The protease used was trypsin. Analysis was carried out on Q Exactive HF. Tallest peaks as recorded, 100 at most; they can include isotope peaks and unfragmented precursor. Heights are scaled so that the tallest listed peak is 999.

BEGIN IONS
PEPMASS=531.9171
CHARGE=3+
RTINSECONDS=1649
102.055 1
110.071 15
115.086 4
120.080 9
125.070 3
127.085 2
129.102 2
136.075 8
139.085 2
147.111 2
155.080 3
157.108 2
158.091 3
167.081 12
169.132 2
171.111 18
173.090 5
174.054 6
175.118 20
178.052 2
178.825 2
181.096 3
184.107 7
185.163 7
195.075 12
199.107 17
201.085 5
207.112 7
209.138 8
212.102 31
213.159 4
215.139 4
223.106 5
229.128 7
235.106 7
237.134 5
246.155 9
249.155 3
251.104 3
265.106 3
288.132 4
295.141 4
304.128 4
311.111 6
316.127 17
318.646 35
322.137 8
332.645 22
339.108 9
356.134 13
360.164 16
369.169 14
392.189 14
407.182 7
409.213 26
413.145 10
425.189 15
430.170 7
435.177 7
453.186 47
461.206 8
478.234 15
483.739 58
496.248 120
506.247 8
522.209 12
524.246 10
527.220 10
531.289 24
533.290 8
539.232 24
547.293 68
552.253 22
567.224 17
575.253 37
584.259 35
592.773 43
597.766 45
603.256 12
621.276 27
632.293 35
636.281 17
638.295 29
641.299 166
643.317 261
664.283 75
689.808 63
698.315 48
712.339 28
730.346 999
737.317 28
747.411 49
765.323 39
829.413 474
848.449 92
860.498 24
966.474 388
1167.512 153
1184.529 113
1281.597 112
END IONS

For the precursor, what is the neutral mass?
First m/z − 1.00728, then × 3: 1592.729 Da.

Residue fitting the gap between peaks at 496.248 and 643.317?
The step is 147.069; phenylalanine (F) has residue mass 147.068 and matches it.

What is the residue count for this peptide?
Residues: 13.

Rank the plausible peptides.
#1 TPNPW(+31.99)HVSFSYAR [90%]

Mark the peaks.
110.071: immonium H
120.080: immonium F
136.075: immonium Y
157.108: y1-H2O
158.091: y1-NH3
171.111: a2
175.118: y1
181.096: b2-H2O
184.107: PN-CO internal
199.107: b2
207.112: SF-CO internal
209.138: HV-CO internal
212.102: PN internal
229.128: y2-NH3
235.106: SF internal
237.134: HV internal
246.155: y2
288.132: PW(+31.99)-CO internal
295.141: b3-H2O
304.128: SFS-H2O internal
316.127: PW(+31.99) internal
322.137: SFS internal
356.134: W(+31.99)H internal
392.189: b4-H2O
409.213: y3
430.170: NPW(+31.99) internal
453.186: PW(+31.99)H internal
478.234: y4-H2O
483.739: y8++
496.248: y4
527.220: PNPW(+31.99) internal
552.253: PW(+31.99)HV internal
567.224: NPW(+31.99)H internal
584.259: b10-H2O++
592.773: y9++
632.293: y10-H2O++
641.299: y10++
643.317: y5
664.283: PNPW(+31.99)H internal
689.808: y11-NH3++
698.315: y11++
712.339: y6-H2O
730.346: y6
765.323: b6
829.413: y7
966.474: y8
1167.512: b10-H2O
1184.529: y9
1281.597: y10

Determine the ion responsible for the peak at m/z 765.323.
The m/z 765.323 peak is b6, meaning the first 6 residues (TPNPWH), charge 1+.

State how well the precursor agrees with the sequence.
Compared with the calculated m/z (531.9197), the error amounts to -4.8 ppm.

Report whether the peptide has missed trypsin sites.
Missed cleavages: none.

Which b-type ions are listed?
b2 and b6.